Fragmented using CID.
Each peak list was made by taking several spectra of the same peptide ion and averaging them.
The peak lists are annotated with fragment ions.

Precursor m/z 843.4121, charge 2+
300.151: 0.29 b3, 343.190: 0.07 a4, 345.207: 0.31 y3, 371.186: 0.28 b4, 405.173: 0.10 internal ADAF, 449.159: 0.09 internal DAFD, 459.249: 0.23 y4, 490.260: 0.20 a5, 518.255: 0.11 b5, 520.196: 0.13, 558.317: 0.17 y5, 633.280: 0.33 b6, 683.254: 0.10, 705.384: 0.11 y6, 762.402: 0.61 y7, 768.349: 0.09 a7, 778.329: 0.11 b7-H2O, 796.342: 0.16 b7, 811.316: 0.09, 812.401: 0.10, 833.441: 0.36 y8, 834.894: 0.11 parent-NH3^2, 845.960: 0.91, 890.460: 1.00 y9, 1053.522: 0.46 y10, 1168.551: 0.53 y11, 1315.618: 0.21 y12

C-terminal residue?
Lysine (K)

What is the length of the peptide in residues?
16 amino acid residues.

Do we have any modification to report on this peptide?
No, none.

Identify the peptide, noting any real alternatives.
IADAFDYGAGFVNPTK
ID confidence: very high, 99%
Other candidates: none in contention

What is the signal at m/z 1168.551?
m/z 1168.551 is y11: the last 11 residues (DYGAGFVNPTK), charge 1+.

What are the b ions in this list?
b3, b4, b5, b6 and b7.

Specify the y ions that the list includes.
y3, y4, y5, y6, y7, y8, y9, y10, y11 and y12.

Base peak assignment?
The peak at m/z 890.460 comes from y9, that is, the last 9 residues (GAGFVNPTK), charge 1+.